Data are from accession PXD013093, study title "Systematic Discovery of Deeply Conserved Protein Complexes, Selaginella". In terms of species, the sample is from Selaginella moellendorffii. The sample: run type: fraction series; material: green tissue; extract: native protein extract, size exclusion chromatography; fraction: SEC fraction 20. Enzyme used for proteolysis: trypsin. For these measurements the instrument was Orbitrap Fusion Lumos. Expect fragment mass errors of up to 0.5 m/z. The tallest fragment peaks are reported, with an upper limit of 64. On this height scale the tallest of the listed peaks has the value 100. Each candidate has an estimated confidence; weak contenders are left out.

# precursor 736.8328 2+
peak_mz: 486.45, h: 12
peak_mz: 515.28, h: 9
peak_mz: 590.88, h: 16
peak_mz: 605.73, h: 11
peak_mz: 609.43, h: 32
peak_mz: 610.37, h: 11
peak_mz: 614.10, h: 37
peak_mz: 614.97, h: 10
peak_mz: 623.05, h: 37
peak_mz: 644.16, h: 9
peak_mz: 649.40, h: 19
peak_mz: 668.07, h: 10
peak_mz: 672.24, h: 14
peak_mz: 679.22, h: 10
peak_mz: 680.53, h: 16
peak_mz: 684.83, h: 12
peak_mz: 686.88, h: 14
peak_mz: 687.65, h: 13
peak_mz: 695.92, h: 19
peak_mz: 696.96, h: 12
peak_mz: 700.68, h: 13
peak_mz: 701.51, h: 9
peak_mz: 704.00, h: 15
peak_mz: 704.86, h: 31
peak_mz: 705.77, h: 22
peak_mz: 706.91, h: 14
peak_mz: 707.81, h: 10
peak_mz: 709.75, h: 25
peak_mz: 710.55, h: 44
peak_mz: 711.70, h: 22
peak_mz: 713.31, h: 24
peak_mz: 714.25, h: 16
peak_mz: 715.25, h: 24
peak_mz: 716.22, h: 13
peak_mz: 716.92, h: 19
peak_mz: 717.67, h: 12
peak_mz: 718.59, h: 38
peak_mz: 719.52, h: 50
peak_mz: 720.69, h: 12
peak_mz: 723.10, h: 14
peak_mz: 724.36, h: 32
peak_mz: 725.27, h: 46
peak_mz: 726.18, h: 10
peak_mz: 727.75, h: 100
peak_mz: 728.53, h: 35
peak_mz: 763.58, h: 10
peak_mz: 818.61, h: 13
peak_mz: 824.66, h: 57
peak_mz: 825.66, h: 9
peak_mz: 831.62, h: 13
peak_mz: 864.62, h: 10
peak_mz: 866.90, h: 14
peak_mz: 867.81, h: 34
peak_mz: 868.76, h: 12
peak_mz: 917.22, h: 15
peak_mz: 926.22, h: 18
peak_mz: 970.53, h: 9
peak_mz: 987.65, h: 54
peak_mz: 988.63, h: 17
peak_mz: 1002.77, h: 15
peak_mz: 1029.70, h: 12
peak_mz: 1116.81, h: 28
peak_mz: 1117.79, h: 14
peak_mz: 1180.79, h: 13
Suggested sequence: LDQEYNTSDM(ox)LK
Confidence: firm, 99%
Calculated monoisotopic mass: 1471.6501 Da
Mass error: +0.7 ppm
Residues whose order the peaks leave open: S8-K12
Assigned peaks: {"b4": 486.45, "y5": 609.43, "y5 isotope": 610.37, "y10++": 623.05, "b5": 649.40, "y11++": 680.53, "y6": 710.55, "y6 isotope": 711.70, "p-H2O++": 727.75, "b6": 763.58, "y7": 824.66, "y7 isotope": 825.66, "b7": 864.62, "y8": 987.65, "y8 isotope": 988.63, "y9": 1116.81, "y9 isotope": 1117.79}